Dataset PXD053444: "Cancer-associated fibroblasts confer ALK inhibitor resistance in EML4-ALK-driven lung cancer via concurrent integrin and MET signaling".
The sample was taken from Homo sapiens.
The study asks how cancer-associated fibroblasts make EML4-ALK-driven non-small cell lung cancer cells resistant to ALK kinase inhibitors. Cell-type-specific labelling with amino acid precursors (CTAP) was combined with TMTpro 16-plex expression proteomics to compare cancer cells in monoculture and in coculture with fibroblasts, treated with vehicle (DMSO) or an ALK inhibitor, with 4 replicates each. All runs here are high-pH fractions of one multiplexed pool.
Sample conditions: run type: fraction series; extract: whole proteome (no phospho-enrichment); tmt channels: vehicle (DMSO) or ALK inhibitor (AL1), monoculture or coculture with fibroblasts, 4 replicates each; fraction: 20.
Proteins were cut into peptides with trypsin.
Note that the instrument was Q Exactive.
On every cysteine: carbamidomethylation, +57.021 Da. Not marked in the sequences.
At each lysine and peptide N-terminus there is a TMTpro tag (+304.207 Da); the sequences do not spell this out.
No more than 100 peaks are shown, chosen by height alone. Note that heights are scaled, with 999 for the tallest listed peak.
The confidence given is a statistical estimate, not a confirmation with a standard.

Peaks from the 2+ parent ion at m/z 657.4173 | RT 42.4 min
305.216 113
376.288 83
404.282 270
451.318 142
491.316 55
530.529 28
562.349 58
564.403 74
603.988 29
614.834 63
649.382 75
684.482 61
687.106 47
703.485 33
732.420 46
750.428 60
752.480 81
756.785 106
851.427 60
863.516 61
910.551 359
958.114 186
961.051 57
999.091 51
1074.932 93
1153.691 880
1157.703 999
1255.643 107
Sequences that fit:
* VSASTLK, 0.99
Modified residues: only the fixed ones; Formula: C46[13C]14H106N10[15N]4O17; Calculated monoisotopic mass: 1312.8211 Da; Share of listed intensity explained: 35%; Neutral mass: 1312.820 Da; Residues the ladder does not order: none
Annotation:
451.318 y1+
564.403 y2+
752.480 y4+
910.551 y6+
404.282 b1+
491.316 b2+
562.349 b3+
649.382 b4+
750.428 b5+
863.516 b6+
732.420 b5-H2O+
376.288 a1+
305.216 cleaved tag